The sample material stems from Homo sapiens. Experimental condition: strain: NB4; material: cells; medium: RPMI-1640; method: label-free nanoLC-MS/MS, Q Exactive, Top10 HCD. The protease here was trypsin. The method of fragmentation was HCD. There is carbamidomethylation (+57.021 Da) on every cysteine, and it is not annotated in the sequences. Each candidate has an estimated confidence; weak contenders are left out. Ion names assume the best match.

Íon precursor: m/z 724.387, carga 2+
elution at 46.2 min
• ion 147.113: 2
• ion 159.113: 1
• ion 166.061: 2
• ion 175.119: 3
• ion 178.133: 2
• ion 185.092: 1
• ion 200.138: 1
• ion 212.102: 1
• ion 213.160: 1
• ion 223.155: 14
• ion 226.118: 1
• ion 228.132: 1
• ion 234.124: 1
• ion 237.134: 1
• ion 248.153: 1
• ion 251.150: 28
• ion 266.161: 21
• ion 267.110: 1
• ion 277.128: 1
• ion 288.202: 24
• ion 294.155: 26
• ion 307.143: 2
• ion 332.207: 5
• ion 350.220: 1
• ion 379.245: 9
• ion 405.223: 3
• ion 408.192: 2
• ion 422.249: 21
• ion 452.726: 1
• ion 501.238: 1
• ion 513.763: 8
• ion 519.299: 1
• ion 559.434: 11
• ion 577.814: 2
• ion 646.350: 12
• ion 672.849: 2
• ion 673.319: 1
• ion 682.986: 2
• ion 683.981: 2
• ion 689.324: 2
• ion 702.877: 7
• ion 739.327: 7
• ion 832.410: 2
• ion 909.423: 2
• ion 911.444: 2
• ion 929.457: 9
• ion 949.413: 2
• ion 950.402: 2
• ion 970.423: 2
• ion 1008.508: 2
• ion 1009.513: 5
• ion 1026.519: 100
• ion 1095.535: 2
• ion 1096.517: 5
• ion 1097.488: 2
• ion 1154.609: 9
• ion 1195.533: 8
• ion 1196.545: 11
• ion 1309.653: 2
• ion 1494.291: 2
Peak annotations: y1 (175.119), a2 (266.161), y2 (288.202), b2 (294.155), b3-NH3 (405.223), y8-NH3²⁺ (408.192), b3 (422.249), y10²⁺ (513.763), b4 (519.299), y11²⁺ (577.814), y6 (646.350), y8 (832.410), y9 (929.457), y10-H2O (1008.508), y10 (1026.519), y11 (1154.609)
Proposed peptide: (+43.01)-LHKPPADSGVDLR
Reliability: 99%
Chemical formula: C62H102N20O20; Intensity explained: 60%; Backbone bonds with an ion: 7 of 12; From protein: Monocarboxylate transporter 4 (SLC16A3, O15427); Location: 429-441; Species: Homo sapiens; Stretches of unproven order: L1-H2, A6-D7, S8-D11